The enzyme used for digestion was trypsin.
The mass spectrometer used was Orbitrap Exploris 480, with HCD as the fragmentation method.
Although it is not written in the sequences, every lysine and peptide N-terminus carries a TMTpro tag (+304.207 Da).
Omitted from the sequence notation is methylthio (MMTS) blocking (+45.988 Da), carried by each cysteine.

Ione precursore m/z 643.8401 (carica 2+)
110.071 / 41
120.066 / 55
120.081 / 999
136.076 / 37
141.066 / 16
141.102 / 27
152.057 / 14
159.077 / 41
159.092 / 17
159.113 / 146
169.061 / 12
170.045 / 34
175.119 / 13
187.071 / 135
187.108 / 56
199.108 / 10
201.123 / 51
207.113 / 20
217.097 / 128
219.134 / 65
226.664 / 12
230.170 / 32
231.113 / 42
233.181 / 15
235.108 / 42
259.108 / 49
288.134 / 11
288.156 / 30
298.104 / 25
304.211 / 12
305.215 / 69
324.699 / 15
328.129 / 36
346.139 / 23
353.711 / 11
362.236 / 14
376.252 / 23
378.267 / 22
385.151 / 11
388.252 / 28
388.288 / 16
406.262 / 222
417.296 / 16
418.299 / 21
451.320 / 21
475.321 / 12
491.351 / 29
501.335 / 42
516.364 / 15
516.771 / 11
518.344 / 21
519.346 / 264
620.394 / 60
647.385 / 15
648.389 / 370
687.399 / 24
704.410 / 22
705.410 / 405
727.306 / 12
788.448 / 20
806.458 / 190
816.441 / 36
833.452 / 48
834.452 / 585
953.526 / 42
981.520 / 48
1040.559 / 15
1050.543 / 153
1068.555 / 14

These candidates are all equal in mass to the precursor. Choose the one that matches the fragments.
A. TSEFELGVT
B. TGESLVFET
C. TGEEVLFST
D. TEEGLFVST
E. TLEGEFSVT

Selected: E, TLEGEFSVT. How many b and y ions does each candidate match? 4 for A, 2 for B, 2 for C, 4 for D and 9 for E.

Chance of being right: 99%
Matched peaks: 120.066 -> y1, 120.081 -> imm. F, 159.077 -> internal-EG-CO, 159.113 -> internal-SV-CO, 169.061 -> internal-EG-H2O, 187.071 -> internal-EG, 187.108 -> internal-SV, 201.123 -> y2-H2O, 207.113 -> internal-FS-CO, 217.097 -> internal-FS-H2O, 219.134 -> y2, 235.108 -> internal-FS, 288.156 -> y3-H2O, 305.215 -> tag ion, 378.267 -> a1, 406.262 -> b1, 491.351 -> a2, 501.335 -> b2-H2O, 519.346 -> b2, 620.394 -> a3, 648.389 -> b3, 687.399 -> b4-H2O, 705.410 -> b4, 806.458 -> a5, 816.441 -> b5-H2O, 834.452 -> b5, 953.526 -> a6, 981.520 -> b6, 1040.559 -> a7, 1050.543 -> b7-H2O, 1068.555 -> b7